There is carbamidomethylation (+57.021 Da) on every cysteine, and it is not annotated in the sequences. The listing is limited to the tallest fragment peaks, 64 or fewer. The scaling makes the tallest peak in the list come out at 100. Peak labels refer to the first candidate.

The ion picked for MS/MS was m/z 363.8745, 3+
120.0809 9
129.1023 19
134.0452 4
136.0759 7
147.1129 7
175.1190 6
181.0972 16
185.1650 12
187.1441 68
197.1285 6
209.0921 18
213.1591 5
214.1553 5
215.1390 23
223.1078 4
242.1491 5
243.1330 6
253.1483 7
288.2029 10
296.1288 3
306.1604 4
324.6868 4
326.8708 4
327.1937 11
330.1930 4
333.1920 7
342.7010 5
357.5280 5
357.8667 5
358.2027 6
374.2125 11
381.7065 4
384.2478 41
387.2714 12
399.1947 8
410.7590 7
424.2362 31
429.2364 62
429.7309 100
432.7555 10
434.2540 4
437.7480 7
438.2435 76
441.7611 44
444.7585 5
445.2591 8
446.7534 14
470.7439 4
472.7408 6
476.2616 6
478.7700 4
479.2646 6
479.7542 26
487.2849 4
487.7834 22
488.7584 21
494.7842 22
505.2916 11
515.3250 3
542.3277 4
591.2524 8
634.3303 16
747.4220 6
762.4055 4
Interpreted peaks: 175.1190 is y1; 187.1441 is a2; 197.1285 is b2-H2O; 214.1553 is IQ-CO internal; 215.1390 is b2; 242.1491 is IQ internal; 243.1330 is LE internal; 253.1483 is y4++; 306.1604 is y2; 330.1930 is y8+++; 357.8667 is parent-H2O+++; 358.2027 is parent-NH3+++; 374.2125 is y6++; 429.2364 is y7-H2O++; 429.7309 is y7-NH3++; 434.2540 is y3; 438.2435 is y7++; 487.2849 is y4-H2O; 494.7842 is y8++; 505.2916 is y4; 634.3303 is y5; 747.4220 is y6
Peptide: TIQLEAKMR (0.99)
Modifications: none; Calculated monoisotopic mass: 1088.6012 Da; Order not fixed by the main ion series: none

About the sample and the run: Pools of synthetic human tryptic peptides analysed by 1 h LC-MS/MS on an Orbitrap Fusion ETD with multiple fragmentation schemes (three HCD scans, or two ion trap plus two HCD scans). Experimental condition: run type: standard. These are HCD spectra. Sample: chemically synthesised peptides.